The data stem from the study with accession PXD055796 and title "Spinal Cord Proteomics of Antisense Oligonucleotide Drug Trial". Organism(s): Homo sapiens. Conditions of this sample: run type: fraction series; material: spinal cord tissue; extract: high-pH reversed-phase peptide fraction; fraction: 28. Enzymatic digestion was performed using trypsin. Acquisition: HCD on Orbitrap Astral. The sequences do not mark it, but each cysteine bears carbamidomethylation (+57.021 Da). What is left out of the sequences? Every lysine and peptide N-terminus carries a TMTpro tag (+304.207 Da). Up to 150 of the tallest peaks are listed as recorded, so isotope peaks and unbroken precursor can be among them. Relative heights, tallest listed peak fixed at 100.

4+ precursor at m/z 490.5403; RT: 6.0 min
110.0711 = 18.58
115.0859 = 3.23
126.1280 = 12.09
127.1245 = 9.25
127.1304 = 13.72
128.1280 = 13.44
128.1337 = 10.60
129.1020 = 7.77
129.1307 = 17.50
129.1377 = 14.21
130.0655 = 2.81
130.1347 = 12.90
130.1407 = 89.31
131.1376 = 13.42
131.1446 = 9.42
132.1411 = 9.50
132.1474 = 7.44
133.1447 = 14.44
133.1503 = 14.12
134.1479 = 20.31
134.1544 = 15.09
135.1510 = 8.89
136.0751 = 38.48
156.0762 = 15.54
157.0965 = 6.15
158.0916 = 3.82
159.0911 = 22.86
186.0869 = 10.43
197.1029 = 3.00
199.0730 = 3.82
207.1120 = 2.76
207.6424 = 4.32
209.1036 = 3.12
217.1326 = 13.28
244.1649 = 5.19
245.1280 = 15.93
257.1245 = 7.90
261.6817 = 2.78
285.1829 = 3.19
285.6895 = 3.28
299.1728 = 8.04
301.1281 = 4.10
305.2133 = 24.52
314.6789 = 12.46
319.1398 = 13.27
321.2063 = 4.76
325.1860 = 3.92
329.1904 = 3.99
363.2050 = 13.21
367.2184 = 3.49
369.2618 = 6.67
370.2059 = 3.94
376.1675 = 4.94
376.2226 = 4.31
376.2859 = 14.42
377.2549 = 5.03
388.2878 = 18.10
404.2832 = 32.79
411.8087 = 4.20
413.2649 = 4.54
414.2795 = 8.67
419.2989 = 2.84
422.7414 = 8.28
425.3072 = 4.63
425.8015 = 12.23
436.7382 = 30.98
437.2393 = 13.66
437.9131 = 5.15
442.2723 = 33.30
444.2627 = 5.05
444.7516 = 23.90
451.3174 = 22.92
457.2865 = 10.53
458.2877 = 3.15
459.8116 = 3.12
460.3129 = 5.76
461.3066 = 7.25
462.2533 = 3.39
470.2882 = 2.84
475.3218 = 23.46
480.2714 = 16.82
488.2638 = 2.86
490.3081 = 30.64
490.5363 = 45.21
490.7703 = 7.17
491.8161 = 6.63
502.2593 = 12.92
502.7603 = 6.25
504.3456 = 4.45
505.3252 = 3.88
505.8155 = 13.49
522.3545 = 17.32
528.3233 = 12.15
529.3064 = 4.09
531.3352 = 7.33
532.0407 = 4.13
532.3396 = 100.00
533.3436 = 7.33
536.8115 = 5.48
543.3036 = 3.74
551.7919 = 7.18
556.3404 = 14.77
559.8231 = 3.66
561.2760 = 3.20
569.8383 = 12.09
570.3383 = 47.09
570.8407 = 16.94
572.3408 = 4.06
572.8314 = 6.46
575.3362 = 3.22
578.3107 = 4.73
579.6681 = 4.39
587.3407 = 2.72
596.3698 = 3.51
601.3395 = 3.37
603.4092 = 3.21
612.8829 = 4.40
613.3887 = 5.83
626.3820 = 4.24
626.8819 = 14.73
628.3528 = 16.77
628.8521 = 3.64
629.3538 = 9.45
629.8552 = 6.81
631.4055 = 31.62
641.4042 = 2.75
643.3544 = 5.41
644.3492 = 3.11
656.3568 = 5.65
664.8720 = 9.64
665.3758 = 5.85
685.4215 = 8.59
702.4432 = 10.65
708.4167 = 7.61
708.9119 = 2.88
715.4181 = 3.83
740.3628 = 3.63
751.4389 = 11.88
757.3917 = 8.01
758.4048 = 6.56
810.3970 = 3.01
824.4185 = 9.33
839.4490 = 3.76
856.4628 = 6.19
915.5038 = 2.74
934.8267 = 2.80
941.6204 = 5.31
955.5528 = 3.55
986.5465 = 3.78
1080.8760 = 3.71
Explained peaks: 156.0762: y1; 319.1398: y2; 751.4389: y3; 376.2226: y3^2+; 444.7516: y4^2+; 480.2714: y5^2+; 536.8115: y6^2+; 664.8720: y9^2+; 404.2832: b1; 475.3218: b2; 532.3396: b3; 631.4055: b4; 702.4432: b5; 301.1281: y2-18; 656.3568: y9-17^2+; 613.3887: b4-18; 376.2859: a1; 504.3456: a3; 603.4092: a4; 490.5363: precursor^4+; 257.1245: internal-ANA; 299.1728: internal-NAL; 370.2059: internal-ANAL; 641.4042: internal-AHK; 110.0711: immonium H; 136.0751: immonium Y; 305.2133: intact tag; 126.1280: reporter; 127.1245: reporter; 127.1304: reporter; 128.1280: reporter; 128.1337: reporter; 129.1307: reporter; 129.1377: reporter; 130.1347: reporter; 130.1407: reporter; 131.1376: reporter; 131.1446: reporter; 132.1411: reporter; 132.1474: reporter; 133.1447: reporter; 133.1503: reporter; 134.1479: reporter; 134.1544: reporter; 135.1510: reporter; 533.3436: b3 13C; 665.3758: y9^2+ 13C
Peptide call: VAGVANALAHKYH, probability 99%
Modifications: only the fixed ones
Formula: C77[13C]14H145N21[15N]4O22
Monoisotopic mass: 1958.1347 Da
Bond coverage: 11 of 12
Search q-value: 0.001
Order not fixed by the main ion series: N6-A7